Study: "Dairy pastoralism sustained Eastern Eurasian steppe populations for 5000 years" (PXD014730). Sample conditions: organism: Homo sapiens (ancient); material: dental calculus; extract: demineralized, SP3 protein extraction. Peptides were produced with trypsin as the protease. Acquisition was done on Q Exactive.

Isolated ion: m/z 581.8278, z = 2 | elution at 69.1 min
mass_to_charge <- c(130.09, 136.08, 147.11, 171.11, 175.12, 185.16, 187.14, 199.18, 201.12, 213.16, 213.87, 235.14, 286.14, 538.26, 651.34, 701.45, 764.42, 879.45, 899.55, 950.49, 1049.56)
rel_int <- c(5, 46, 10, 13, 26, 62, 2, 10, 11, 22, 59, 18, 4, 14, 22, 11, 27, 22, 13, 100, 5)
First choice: LVADLIEAYR - almost certain, 99%
Modified residues: none
Monoisotopic mass: 1161.6394 Da
Precursor error: +1.4 ppm
Cleavages seen: 7 of 9
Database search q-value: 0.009
Stretches of unproven order: E7-Y9
Interpreted peaks: imm Y at 136.08, internal-VA at 171.11, y1 at 175.12, a2 at 185.16, b2 at 213.16, internal-VAD at 286.14, y4 at 538.26, y5 at 651.34, y6 at 764.42, y7 at 879.45, y8 at 950.49, y9 at 1049.56